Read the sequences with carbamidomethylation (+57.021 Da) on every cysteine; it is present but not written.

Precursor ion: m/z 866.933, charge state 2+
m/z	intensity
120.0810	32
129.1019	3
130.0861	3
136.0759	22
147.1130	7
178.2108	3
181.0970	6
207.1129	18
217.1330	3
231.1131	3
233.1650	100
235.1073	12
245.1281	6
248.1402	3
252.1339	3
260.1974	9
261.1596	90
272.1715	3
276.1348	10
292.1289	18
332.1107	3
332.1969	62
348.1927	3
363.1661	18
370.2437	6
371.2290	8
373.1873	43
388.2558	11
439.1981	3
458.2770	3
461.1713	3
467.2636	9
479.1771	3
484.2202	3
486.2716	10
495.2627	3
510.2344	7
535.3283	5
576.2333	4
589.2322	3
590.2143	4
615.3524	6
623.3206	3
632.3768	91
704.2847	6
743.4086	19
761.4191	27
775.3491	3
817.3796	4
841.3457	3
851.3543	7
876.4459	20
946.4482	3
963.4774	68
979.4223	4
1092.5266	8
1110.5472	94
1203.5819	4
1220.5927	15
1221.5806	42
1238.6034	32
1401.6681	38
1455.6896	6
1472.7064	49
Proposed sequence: FIAYQFSDEPFQIK
How sure: 99%
Close rivals: none close
Molecular formula: C84H117N17O23; Calculated mass: 1731.8508 Da; Bond coverage: 12 of 13; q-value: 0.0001; From protein: Transcription elongation factor SPT5 (LOC113493058, A0A7E5VEG3); Position in protein: 257-270; Precursor neutral mass: 1731.851 Da; Order not shown by the fragments: F1-I2
Fragment matches: 120.0810 -> imm(F); 129.1019 -> y1-H2O; 130.0861 -> y1-NH3; 136.0759 -> imm(Y); 147.1130 -> y1; 207.1129 -> internal-AY-CO; 217.1330 -> internal-PF-CO; 233.1650 -> a2; 235.1073 -> internal-AY; 245.1281 -> internal-PF; 248.1402 -> internal-QF-CO; 260.1974 -> y2; 261.1596 -> b2; 276.1348 -> internal-QF; 292.1289 -> internal-YQ; 332.1107 -> internal-SDE; 332.1969 -> b3; 348.1927 -> internal-IAY; 363.1661 -> internal-AYQ; 370.2437 -> y3-H2O; 371.2290 -> y3-NH3; 373.1873 -> internal-PFQ; 388.2558 -> y3; 439.1981 -> internal-YQF; 467.2636 -> a4; 479.1771 -> internal-FSDE; 486.2716 -> internal-PFQI; 495.2627 -> b4; 510.2344 -> internal-AYQF; 535.3283 -> y4; 615.3524 -> y5-NH3; 623.3206 -> b5; 632.3768 -> y5; 743.4086 -> y6-H2O; 761.4191 -> y6; 876.4459 -> y7; 946.4482 -> y8-NH3; 963.4774 -> y8; 1092.5266 -> y9-H2O; 1110.5472 -> y9; 1220.5927 -> y10-H2O; 1221.5806 -> y10-NH3; 1238.6034 -> y10; 1401.6681 -> y11; 1455.6896 -> y12-NH3; 1472.7064 -> y12

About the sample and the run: Species in the dataset: Spodoptera frugiperda and Trichoplusia ni. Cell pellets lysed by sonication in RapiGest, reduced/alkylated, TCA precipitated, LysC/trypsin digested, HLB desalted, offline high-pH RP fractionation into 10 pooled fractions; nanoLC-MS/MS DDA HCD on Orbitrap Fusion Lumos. Proteins were digested with trypsin. Where isotope peaks gave a fragment's charge, it was converted to its singly charged m/z.